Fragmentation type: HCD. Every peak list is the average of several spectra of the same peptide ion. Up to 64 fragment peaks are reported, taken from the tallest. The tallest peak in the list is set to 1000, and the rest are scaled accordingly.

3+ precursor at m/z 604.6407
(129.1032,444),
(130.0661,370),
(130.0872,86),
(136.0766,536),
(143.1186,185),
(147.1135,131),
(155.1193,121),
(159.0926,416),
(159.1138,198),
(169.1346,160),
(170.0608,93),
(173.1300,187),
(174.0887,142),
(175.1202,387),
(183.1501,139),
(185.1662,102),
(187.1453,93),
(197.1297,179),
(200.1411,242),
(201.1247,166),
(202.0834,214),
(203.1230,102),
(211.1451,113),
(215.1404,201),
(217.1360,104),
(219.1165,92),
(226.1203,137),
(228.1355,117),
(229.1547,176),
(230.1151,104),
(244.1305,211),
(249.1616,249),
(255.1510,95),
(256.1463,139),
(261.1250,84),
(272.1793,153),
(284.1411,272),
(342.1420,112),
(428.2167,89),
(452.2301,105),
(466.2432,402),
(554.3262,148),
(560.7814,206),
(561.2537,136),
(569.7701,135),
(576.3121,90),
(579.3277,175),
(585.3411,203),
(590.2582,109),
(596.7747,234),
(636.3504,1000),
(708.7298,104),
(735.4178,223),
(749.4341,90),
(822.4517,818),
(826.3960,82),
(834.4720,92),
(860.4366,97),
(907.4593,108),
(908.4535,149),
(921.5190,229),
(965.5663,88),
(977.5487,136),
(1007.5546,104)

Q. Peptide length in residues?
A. Peptide length = 17 residues.

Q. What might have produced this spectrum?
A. {"NSSAFTPWVSVGLGYAR": 0.99}

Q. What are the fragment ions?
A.
136.0766 → imm. Y
159.0926 → imm. W
174.0887 → a2
175.1202 → y1
202.0834 → b2
226.1203 → int(SVG-18)
228.1355 → int(GLG)
244.1305 → int(SVG)
342.1420 → b4-18
466.2432 → y4
579.3277 → y5
590.2582 → b6-18
636.3504 → y6
735.4178 → y7
822.4517 → y8
921.5190 → y9

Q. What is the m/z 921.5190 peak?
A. The m/z 921.5190 peak is y9, meaning the last 9 residues (VSVGLGYAR), charge 1+.

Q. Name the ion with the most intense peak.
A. The ion observed at m/z 636.3504 is y6. It represents the last 6 residues (GLGYAR), charge 1+.

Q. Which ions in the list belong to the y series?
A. y1, y4, y5, y6, y7, y8 and y9.

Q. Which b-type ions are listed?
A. b2.